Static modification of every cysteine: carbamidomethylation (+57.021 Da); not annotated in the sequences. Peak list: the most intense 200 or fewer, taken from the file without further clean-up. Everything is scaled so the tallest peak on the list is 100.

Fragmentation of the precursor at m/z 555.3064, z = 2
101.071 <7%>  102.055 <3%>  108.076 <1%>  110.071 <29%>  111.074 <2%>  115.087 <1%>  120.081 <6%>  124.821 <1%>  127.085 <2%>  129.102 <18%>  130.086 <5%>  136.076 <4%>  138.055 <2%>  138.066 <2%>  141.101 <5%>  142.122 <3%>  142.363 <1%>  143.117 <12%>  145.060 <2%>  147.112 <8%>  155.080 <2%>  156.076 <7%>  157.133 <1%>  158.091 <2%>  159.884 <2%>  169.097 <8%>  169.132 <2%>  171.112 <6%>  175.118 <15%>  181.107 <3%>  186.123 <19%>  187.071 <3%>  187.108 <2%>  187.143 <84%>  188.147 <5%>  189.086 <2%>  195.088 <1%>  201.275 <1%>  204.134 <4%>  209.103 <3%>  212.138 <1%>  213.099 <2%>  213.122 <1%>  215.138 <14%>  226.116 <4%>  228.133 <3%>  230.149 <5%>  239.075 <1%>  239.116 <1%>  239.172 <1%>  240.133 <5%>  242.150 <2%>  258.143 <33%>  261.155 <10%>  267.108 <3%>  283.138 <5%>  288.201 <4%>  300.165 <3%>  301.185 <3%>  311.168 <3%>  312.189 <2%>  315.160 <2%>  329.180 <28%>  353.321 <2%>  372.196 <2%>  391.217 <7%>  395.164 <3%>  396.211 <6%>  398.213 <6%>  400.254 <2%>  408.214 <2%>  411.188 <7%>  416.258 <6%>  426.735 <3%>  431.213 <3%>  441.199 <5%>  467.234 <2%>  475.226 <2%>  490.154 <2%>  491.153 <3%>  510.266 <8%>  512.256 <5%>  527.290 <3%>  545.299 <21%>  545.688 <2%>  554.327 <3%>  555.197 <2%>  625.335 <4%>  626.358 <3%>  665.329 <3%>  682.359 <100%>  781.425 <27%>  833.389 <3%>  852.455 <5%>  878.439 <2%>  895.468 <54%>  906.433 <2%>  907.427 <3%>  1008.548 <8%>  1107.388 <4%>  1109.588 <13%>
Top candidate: TINVHEQLR, almost certain
Modifications: none | Chemical formula: C47H80N16O15 | Calculated monoisotopic mass: 1108.5989 Da | Share of listed intensity explained: 58% | Observed mass: 1108.598 Da
Explained peaks: y(1) +R 175.118 | y(2) +L 288.201 | y(3) +Q 416.258 | y(4) +E 545.299 | y(5) +H 682.359 | y(6) +V 781.425 | y(6) 2+ 391.217 | y(7) +N 895.468 | y(8) +I 1008.548 | b(2) +TI 215.138 | b(3) +N 329.180 | y(1)-NH3 158.091 | y(4)-H2O 527.290 | y(5)-NH3 665.329 | y(7)-NH3 878.439 | b(3)-H2O 311.168 | a(2) 187.143 | a(3) 301.185 | internal-IN 228.133 | internal-QL 242.150 | internal-HE 267.108 | internal-HEQ 395.164 | imm(Q) 101.071 | imm(E) 102.055 | imm(H) 110.071 | imm(H) isotope 111.074 | a(2) isotope 188.147

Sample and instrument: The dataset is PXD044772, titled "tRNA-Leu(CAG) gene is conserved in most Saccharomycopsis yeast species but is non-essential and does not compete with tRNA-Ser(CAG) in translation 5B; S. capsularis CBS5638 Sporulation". The sample material stems from Saccharomycopsis capsularis. The study asks whether the conserved tRNA-Leu(CAG) gene in Saccharomycopsis yeasts causes CUG codons to be read as leucine as well as serine, especially during meiosis and sporulation. This dataset holds label-free proteomics of sporulating Saccharomycopsis capsularis CBS5638 cultures, processed either as column-fractionated peptides or as whole cell lysates. The aim is to detect which amino acid is found at CUG codon sites. Conditions of this sample: strain: CBS5638; material: cells; treatment: sporulation; time: 24 days; medium: YM agar. Proteolysis was carried out with trypsin. Acquisition instrument: Q Exactive. Peaks come from MaxQuant's processed lists, in which most multiply charged fragments are given as 1+.